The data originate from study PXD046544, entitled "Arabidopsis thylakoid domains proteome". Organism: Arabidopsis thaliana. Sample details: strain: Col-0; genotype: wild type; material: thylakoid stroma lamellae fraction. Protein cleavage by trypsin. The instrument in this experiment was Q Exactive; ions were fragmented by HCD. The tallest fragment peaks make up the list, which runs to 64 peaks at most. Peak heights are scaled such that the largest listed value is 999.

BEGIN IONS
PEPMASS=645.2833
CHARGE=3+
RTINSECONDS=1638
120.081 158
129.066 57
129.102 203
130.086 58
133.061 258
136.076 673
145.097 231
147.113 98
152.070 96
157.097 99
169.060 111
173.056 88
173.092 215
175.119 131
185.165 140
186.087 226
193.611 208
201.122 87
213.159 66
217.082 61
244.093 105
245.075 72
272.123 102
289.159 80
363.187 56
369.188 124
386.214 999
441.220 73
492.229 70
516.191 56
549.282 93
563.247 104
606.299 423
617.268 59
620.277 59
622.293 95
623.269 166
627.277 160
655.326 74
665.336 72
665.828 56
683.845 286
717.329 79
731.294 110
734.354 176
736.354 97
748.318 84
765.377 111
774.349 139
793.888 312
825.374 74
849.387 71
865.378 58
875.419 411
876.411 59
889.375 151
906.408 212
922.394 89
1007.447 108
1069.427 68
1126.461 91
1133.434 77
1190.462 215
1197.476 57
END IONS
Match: none found